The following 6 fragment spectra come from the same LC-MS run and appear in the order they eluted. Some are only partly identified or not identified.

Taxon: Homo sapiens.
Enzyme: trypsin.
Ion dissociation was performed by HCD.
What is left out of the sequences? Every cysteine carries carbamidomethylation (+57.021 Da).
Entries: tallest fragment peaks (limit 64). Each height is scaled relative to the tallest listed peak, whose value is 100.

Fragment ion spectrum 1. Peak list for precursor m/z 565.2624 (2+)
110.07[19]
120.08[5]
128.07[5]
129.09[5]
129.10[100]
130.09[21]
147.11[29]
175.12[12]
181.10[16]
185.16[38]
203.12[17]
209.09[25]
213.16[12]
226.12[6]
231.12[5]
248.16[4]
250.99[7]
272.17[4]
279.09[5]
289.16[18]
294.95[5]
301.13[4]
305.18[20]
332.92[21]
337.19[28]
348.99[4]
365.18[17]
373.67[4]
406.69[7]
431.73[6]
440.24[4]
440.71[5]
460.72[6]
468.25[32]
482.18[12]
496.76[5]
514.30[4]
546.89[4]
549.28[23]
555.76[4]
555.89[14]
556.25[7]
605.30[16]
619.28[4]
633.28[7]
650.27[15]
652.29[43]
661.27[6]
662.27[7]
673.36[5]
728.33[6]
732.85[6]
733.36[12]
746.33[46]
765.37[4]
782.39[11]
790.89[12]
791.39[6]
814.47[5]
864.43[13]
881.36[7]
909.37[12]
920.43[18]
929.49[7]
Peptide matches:
#1 (pyro)-QPGVCHYGTK: fairly confident
Molecular formula: C49H72N14O15S; Taxon: Homo sapiens
Peak assignments: y1-H2O (129.10); y4 (468.25); y1 (147.11); a4 (337.19); b2 (209.09); y1-NH3 (130.09); y3 (305.18); Imm-H (110.07); b4 (365.18); y5 (605.30); a2 (181.10); b6 (662.27); parent-H2O++ (556.25); y2 (248.16)

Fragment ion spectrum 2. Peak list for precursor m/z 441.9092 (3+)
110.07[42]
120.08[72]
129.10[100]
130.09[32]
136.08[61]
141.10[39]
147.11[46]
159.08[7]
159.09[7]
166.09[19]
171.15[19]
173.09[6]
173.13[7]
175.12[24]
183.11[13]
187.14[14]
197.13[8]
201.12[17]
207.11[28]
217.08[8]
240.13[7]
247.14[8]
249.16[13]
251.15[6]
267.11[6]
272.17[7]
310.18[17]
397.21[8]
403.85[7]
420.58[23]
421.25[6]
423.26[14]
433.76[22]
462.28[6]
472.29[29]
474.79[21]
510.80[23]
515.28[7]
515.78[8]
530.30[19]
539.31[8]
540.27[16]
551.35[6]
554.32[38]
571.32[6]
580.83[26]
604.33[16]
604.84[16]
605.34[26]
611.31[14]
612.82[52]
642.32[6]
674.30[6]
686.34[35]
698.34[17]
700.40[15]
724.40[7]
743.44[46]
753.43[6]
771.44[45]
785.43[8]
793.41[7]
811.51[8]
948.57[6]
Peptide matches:
#1 VM(ox)EHFIKLYK: confident
Molecular formula: C63H98N14O15S; Taxon: Homo sapiens
Peak assignments: y1-H2O (129.10); Imm-F (120.08); Imm-Y (136.08); y9++ (612.82); y1 (147.11); Imm-H (110.07); y1-NH3 (130.09); y9-CH4SO++ (580.83); parent-CH4SO+++ (420.58); y7++ (474.79); y8-H2O++ (530.30); y2 (310.18); y3 (423.26); b2-CH4SO (183.11); y8++ (539.31); y6 (811.51); y4 (551.35); y7 (948.57)

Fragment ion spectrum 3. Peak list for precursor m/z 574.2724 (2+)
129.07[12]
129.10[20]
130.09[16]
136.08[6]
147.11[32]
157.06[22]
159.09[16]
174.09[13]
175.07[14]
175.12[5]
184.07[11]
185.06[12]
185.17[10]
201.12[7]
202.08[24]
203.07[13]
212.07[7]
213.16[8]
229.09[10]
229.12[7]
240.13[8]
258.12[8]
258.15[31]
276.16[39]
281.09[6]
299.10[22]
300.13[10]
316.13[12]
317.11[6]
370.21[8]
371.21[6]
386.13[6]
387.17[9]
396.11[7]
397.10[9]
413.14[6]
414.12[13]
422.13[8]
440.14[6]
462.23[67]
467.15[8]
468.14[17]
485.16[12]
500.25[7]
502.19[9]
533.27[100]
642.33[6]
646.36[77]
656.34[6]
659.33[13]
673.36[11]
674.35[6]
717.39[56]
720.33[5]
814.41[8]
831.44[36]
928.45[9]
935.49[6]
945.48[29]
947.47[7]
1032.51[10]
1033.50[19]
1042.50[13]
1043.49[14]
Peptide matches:
#1 N(deam)SNNALAWEK: leaning
#2 NSN(deam)NALAWEK: doubtful
Localization is not certain.
Taxon: Homo sapiens
Peak assignments for the first candidate: y4 (533.27); y5 (646.36); y3 (462.23); y6 (717.39); y2 (276.16); y7 (831.44); y1 (147.11); y2-H2O (258.15); y8 (945.48); int SN (202.08); b3-H2O (299.10); y1-H2O (129.10); Imm-W (159.09); y1-NH3 (130.09); a2 (175.07); int SN-CO (174.09); b4-NH3 (414.12); b2 (203.07); int WE (316.13); b5-NH3 (485.16); b2-H2O (185.06); int SN-H2O (184.07); int NNA (300.13); y9 (1032.51); int NN (229.09); int AWE (387.17); b5 (502.19); y8-NH3 (928.45); int AW (258.12); y7-NH3 (814.41); int NALA (370.21); int LAWE (500.25); b4-H2O (413.14); int LAW (371.21); b3 (317.11)

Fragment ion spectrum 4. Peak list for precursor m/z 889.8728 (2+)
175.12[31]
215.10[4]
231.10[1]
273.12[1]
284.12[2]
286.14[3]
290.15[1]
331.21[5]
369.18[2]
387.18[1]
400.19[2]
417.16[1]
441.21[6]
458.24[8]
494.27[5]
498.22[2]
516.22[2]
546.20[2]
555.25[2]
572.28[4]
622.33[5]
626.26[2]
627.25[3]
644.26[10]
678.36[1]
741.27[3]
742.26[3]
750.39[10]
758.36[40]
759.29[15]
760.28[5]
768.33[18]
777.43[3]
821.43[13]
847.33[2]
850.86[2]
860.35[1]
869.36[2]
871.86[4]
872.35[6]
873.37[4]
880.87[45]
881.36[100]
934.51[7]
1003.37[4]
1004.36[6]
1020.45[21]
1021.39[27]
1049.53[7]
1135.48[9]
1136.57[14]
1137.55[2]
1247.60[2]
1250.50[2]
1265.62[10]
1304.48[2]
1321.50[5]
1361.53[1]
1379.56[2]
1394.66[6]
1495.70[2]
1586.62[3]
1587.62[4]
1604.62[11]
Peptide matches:
#1 QDREDDFDWNPADR: confident
Molecular formula: C74H103N23O29; Taxon: Homo sapiens
Peak assignments: parent-NH3++ (881.36); parent-H2O++ (880.87); y6 (758.36); y1 (175.12); b8 (1021.39); y8 (1020.45); y12++ (768.33); b6 (759.29); b13 (1604.62); b5 (644.26); y9 (1135.48); y4 (458.24); b8-NH3 (1004.36); y4-NH3 (441.21); b10 (1321.50); y5 (572.28); b8-H2O (1003.37); b13-H2O 13C (1587.62); b13-H2O (1586.62); b6-NH3 (742.26); b6-H2O (741.27); b10-NH3 (1304.48); y5-NH3 (555.25); b5-H2O (626.26); y11 (1379.56); b3 (400.19); int PAD (284.12); y10 (1250.50); y2-NH3 (273.12); y11-H2O (1361.53); y2 (290.15)

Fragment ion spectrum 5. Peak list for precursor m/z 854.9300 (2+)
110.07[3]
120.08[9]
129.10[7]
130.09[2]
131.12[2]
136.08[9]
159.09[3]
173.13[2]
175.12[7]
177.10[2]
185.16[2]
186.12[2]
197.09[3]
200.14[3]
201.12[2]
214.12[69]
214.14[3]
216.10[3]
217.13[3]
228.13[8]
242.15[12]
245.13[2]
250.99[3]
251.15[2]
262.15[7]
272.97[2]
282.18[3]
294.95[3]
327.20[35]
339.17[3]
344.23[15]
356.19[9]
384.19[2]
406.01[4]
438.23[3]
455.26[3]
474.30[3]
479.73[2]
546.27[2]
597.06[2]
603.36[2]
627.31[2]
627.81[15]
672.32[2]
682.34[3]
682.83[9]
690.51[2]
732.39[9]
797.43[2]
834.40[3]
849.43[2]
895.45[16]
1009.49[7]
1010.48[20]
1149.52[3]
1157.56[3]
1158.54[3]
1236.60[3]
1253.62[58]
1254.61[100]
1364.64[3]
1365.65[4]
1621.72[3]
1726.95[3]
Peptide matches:
#1 VNLQPFN(deam)YEEIVSR: confident
Molecular formula: C77H117N19O25; Taxon: Homo sapiens
Peak assignments: y10 (1254.61); b2 (214.12); b3 (327.20); y8 (1010.48); y7 (895.45); y10++ (627.81); int LQ (242.15); Imm-F (120.08); y11-H2O++ (682.83); Imm-Y (136.08); y6 (732.39); int NLQ (356.19); int NL (228.13); y2 (262.15); y1 (175.12); y11-NH3 (1365.65); b4 (455.26); y9 (1157.56); y10-H2O (1236.60); y4 (474.30); b4-NH3 (438.23); b2-NH3 (197.09); y11-H2O (1364.64); int NL-CO (200.14); y5 (603.36); y2-NH3 (245.13); a2 (186.12)

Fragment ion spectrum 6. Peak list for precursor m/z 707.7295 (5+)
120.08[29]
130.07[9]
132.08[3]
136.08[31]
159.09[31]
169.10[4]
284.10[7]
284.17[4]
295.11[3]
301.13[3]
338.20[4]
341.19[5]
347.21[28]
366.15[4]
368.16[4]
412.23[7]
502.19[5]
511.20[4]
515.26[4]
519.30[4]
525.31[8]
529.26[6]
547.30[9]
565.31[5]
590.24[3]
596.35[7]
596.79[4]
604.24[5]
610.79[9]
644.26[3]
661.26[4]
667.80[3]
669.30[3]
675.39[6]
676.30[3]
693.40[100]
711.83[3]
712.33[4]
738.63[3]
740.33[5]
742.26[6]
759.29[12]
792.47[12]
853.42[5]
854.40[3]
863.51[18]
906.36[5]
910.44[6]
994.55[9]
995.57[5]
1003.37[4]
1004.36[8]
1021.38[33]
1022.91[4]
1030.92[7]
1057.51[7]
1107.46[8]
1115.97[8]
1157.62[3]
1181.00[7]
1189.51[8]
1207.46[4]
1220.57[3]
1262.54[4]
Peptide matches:
#1 QDREDDFDWNPADRDNAIGFYMAVPALAGHK: confident
Molecular formula: C155H224N44O50S; Taxon: Homo sapiens
Peak assignments: y7 (693.40); b8 (1021.38); Imm-W (159.09); Imm-Y (136.08); Imm-F (120.08); y7++ (347.21); y9 (863.51); y8 (792.47); b6 (759.29); y10 (994.55); int PALAGH (547.30); b8-NH3 (1004.36); b19++ (1115.97); y5 (525.31); b19-NH3++ (1107.46); b20++ (1189.51); y4 (412.23); y6 (596.35); b20-NH3++ (1181.00); b17++ (1030.92); b6-NH3 (742.26); y3 (341.19); b8-H2O++ (502.19); b9++ (604.24); b7 (906.36); b8++ (511.20); b10++ (661.26); int PA (169.10); y2 (284.17); int YMA (366.15); int GFY (368.16); b8-H2O (1003.37); b21-NH3++ (1262.54); b9 (1207.46); int YM (295.11); b5 (644.26); y11 (1157.62); int WN (301.13); int PADRDN (669.30)